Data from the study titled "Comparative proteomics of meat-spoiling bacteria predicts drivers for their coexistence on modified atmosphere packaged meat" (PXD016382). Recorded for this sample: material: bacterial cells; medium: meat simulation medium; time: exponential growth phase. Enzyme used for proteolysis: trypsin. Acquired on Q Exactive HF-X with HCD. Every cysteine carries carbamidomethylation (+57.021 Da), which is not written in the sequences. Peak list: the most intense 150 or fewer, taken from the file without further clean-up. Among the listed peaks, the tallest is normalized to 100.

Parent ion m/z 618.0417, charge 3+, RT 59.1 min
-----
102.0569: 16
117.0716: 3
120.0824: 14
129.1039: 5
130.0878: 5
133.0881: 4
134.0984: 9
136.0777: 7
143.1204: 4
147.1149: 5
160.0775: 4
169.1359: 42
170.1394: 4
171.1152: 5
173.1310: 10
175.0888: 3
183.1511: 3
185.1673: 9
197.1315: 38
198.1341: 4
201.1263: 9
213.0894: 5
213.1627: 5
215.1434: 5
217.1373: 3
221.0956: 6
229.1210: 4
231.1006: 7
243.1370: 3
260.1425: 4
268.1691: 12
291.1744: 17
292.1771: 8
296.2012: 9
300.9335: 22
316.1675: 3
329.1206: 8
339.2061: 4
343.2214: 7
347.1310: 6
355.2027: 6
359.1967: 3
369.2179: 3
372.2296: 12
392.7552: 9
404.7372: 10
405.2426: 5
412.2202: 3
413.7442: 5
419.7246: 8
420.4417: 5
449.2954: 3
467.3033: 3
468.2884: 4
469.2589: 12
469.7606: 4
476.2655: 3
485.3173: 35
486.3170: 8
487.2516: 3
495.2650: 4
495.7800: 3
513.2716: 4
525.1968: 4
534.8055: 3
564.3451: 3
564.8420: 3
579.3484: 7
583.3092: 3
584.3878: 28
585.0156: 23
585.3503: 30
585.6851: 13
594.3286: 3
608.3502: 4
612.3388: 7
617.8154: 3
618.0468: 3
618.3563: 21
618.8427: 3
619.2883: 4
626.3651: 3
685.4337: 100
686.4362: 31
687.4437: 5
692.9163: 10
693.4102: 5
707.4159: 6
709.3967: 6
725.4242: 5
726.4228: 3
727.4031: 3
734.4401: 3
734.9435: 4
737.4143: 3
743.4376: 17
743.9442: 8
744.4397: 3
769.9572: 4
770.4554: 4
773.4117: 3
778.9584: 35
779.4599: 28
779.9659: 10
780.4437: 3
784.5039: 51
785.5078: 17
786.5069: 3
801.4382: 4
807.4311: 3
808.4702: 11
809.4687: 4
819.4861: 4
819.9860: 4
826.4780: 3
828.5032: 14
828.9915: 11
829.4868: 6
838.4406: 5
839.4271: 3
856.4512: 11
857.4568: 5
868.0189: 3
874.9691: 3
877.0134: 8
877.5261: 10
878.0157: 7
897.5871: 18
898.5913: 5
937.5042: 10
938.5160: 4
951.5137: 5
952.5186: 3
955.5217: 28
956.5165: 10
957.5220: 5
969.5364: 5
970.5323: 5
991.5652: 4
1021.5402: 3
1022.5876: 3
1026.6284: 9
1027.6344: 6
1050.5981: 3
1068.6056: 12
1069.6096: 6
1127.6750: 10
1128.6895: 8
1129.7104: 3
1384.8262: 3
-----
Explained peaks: {"147.11": "y1", "372.23": "y3", "485.32": "y4", "584.39": "y5", "685.43": "y6", "343.22": "y6++", "784.50": "y7", "392.76": "y7++", "897.59": "y8", "449.30": "y8++", "1026.63": "y9", "1127.68": "y10", "564.35": "y10++", "1384.83": "y13", "692.92": "y13++", "743.44": "y14++", "778.96": "y15++", "828.50": "y16++", "877.01": "y17++", "585.02": "y17+++", "197.13": "b2", "296.20": "b3", "468.29": "b5", "612.34": "b7", "725.42": "b8", "826.48": "b9", "955.52": "b10", "1068.61": "b11", "129.10": "y1-H2O", "130.09": "y1-NH3", "355.20": "y3-NH3", "467.30": "y4-H2O", "734.44": "y14-H2O++", "769.96": "y15-H2O++", "819.49": "y16-H2O++", "868.02": "y17-H2O++", "594.33": "b7-H2O", "707.42": "b8-H2O", "808.47": "b9-H2O", "937.50": "b10-H2O", "1050.60": "b11-H2O", "169.14": "a2", "143.12": "int VA-CO", "171.12": "int VA", "173.13": "int SL-CO", "185.17": "int LV-CO", "201.13": "int SL", "213.09": "int TE-H2O", "213.16": "int LV", "215.14": "int LT", "231.10": "int TE", "243.14": "int EL", "268.17": "int PVA", "339.21": "int LD[Dehydrated]K", "359.20": "int TGSL", "369.22": "int PVAT", "513.27": "int PVATGS", "102.06": "imm E", "170.14": "a2 iso1", "198.13": "b2 iso1", "486.32": "y4 iso1", "564.84": "y10++ iso1", "585.35": "y17+++ iso1", "585.69": "y17+++ iso2", "686.44": "y6 iso1", "687.44": "y6 iso2", "726.42": "b8 iso1", "734.94": "y14-H2O++ iso1", "743.94": "y14++ iso1", "744.44": "y14++ iso2", "770.46": "y15-H2O++ iso1", "779.46": "y15++ iso1", "779.97": "y15++ iso2", "785.51": "y7 iso1", "786.51": "y7 iso2", "809.47": "b9-H2O iso1", "819.99": "y16-H2O++ iso1", "898.59": "y8 iso1", "938.52": "b10-H2O iso1", "956.52": "b10 iso1", "957.52": "b10 iso2", "1027.63": "y9 iso1", "1069.61": "b11 iso1"}
Candidate: VPVATGSLTELVTVLD[Dehydrated]KK [probable, 90%]
Molecular formula: C84H146N20O26 | Error: +17.0 ppm | Bond coverage: 15 of 17 | Protein: Glyceraldehyde-3-phosphate dehydrogenase (gap, A0A2R7ZY66) | Species: Carnobacterium divergens